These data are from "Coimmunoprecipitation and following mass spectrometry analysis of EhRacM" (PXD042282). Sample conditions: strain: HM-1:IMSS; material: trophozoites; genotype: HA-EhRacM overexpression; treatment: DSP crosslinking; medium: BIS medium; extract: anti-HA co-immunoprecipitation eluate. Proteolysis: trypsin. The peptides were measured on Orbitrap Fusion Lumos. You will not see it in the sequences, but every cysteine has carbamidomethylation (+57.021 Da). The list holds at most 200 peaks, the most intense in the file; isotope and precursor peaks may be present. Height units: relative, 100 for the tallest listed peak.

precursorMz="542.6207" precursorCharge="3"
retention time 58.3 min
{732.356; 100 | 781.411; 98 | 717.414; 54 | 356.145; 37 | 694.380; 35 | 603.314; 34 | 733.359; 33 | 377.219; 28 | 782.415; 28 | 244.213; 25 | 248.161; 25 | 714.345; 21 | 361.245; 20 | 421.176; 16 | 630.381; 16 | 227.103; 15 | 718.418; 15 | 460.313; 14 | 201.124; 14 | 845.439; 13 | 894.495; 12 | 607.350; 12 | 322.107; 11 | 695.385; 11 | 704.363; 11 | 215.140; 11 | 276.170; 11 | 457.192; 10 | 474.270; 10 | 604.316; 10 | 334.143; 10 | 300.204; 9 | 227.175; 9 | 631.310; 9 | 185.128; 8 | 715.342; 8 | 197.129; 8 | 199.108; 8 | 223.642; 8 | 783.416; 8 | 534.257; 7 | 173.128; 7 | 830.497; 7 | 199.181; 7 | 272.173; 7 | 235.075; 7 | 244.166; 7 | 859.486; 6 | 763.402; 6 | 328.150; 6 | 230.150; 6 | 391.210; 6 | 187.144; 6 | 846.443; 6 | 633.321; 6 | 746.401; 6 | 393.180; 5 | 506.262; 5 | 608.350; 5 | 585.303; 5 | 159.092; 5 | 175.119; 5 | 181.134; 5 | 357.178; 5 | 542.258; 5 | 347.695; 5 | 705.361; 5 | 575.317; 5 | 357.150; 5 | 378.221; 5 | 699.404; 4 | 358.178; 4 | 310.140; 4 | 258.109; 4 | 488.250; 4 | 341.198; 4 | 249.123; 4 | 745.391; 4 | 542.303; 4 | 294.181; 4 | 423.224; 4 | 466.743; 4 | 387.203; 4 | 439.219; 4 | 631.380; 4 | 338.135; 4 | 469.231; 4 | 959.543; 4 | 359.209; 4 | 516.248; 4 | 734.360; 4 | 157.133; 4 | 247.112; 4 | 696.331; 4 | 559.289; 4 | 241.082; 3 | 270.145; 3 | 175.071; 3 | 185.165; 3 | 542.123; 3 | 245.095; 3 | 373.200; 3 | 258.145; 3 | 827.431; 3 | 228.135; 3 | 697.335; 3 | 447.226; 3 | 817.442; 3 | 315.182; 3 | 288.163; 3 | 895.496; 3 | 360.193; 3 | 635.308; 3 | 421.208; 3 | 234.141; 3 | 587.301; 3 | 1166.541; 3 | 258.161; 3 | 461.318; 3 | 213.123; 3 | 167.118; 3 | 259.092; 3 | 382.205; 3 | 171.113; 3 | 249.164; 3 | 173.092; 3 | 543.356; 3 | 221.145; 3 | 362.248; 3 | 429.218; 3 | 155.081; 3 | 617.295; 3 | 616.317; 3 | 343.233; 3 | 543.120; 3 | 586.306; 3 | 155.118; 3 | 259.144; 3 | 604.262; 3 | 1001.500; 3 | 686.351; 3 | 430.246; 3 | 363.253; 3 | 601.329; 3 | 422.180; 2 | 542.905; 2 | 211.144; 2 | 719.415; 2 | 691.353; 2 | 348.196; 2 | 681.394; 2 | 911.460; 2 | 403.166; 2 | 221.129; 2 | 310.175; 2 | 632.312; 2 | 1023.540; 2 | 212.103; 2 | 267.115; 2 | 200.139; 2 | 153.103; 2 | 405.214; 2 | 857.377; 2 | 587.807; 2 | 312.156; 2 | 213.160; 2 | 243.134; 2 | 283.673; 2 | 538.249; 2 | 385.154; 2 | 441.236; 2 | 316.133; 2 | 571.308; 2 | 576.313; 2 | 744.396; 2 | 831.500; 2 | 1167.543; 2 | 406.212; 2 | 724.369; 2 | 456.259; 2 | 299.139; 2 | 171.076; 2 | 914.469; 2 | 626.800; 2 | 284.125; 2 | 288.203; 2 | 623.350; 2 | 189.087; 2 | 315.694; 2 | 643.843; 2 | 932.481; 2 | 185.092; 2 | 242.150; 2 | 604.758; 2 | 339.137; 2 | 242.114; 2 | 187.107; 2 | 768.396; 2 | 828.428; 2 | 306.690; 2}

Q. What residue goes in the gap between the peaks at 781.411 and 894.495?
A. The two peaks differ by 113.084; this matches leucine or isoleucine (L/I), residue mass 113.084.

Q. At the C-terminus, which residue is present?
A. Lysine, i.e. K.

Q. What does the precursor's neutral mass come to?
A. Take the m/z, subtract 1.00728, multiply what remains by 3, and you get 1624.840 Da.

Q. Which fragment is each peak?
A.
* 248.161 = y2 +TK
* 361.245 = y3 +L
* 460.313 = y4 +V
* 607.350 = y5 +M(ox)
* 694.380 = y6 +S
* 347.695 = y6^2
* 781.411 = y7 +S
* 391.210 = y7^2
* 894.495 = y8 +I
* 1023.540 = y9 +E
* 276.170 = b2 +KF
* 377.219 = b3 +T
* 474.270 = b4 +P
* 603.314 = b5 +E
* 732.356 = b6 +E
* 845.439 = b7 +I
* 423.224 = b7^2
* 932.481 = b8 +S
* 466.743 = b8^2
* 1166.541 = b10 +SM(ox)
* 230.150 = y2-H2O
* 343.233 = y3-H2O
* 630.381 = y6-CH4SO
* 315.694 = y6-CH4SO^2
* 717.414 = y7-CH4SO
* 763.402 = y7-H2O
* 382.205 = y7-H2O^2
* 830.497 = y8-CH4SO
* 959.543 = y9-CH4SO
* 616.317 = y11-H2O^2
* 258.161 = b2-H2O
* 259.144 = b2-NH3
* 359.209 = b3-H2O
* 360.193 = b3-NH3
* 456.259 = b4-H2O
* 585.303 = b5-H2O
* 714.345 = b6-H2O
* 827.431 = b7-H2O
* 914.469 = b8-H2O
* 1001.500 = b9-H2O
* 575.317 = a5
* 704.363 = a6
* 817.442 = a7
* 171.113 = internal TP-CO
* 173.128 = internal IS-CO
* 175.071 = internal SS
* 185.165 = internal VL-CO
* 187.144 = internal LT-CO
* 197.129 = internal LT-H2O
* 199.108 = internal TP
* 201.124 = internal IS
* 213.160 = internal VL
* 215.140 = internal LT
* 221.129 = internal FT-CO
* 227.103 = internal PE
* 235.075 = internal SM(ox)
* 241.082 = internal EE-H2O
* 243.134 = internal EI
* 247.112 = internal M(ox)V
* 249.123 = internal FT
* 259.092 = internal EE
* 310.140 = internal TPE-H2O
* 316.133 = internal SM(ox)V-H2O
* 322.107 = internal SSM(ox)
* 328.150 = internal TPE
* 334.143 = internal SM(ox)V
* 338.135 = internal PEE-H2O
* 356.145 = internal PEE
* 421.176 = internal SSM(ox)V
* 447.226 = internal SM(ox)VL
* 457.192 = internal TPEE
* 469.231 = internal PEEI
* 249.164 = y2+i
* 339.137 = internal PEE-H2O+i
* 348.196 = y6^2+i
* 357.150 = internal PEE+i
* 362.248 = y3+i
* 378.221 = b3+i
* 422.180 = internal SSM(ox)V+i
* 461.318 = y4+i
* 586.306 = b5-H2O+i
* 604.316 = b5+i
* 608.350 = y5+i
* 631.380 = y6-CH4SO+i
* 695.385 = y6+i
* 705.361 = a6+i
* 715.342 = b6-H2O+i
* 718.418 = y7-CH4SO+i
* 719.415 = y7-CH4SO+2i
* 733.359 = b6+i
* 734.360 = b6+2i
* 782.415 = y7+i
* 783.416 = y7+2i
* 828.428 = b7-H2O+i
* 831.500 = y8-CH4SO+i
* 846.443 = b7+i
* 895.496 = y8+i
* 1167.543 = b10+i

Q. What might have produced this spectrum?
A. KFTPEEISSM(ox)VLTK
ID confidence: 0.99

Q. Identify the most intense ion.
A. The ion b6 gives the peak at m/z 732.356; it corresponds to the first 6 residues (KFTPEE), charge 1+.

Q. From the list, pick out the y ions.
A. y2, y3, y4, y5, y6, y7, y8 and y9.

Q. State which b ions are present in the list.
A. b2, b3, b4, b5, b6, b7, b8 and b10.

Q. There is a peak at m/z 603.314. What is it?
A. What appears at m/z 603.314 is b5, namely the first 5 residues (KFTPE), charge 1+.